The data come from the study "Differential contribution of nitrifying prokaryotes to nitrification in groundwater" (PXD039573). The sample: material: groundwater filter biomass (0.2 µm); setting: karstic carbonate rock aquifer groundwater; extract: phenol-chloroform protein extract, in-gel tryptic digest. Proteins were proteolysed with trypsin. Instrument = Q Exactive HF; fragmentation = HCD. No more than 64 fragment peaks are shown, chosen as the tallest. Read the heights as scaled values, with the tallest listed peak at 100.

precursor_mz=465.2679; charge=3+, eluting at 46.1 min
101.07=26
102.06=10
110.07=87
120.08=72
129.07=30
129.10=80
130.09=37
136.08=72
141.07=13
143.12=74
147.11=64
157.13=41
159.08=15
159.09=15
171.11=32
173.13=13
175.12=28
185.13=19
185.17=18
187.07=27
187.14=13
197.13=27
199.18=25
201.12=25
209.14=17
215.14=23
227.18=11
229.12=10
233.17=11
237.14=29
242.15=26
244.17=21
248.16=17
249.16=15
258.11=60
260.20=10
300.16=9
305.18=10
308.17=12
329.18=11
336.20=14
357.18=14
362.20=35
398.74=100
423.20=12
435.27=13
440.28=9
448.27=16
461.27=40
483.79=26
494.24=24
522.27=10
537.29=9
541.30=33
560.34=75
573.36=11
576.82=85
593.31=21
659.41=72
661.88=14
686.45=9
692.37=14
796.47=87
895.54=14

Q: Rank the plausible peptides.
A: AGIADAVHVVVGGTK, confident

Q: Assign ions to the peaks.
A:
* 101.07 = a2+
* 110.07 = Imm-H
* 129.07 = b2+
* 129.10 = y1-H2O+
* 130.09 = y1-NH3+
* 141.07 = GT-H2O internal
* 143.12 = GI-CO internal
* 147.11 = y1+
* 157.13 = IA-CO internal
* 159.08 = GT internal
* 171.11 = GI internal
* 185.13 = IA internal
* 187.07 = AD internal
* 209.14 = VH-CO internal
* 237.14 = VH internal
* 242.15 = b3+
* 248.16 = y2+
* 258.11 = ADA internal
* 300.16 = IAD internal
* 305.18 = y3+
* 308.17 = AVH internal
* 336.20 = VHV internal
* 357.18 = GIAD internal
* 362.20 = y4+
* 398.74 = y8++
* 423.20 = DAVH internal
* 435.27 = VHVV internal
* 448.27 = y9++
* 461.27 = y5+
* 483.79 = y10++
* 541.30 = y11++
* 560.34 = y6+
* 576.82 = y12++
* 659.41 = y7+
* 661.88 = y14++
* 796.47 = y8+
* 895.54 = y9+

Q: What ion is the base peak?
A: Ion: y8++. m/z: 398.74. Corresponds to the last 8 residues (HVVVGGTK), charge 2+.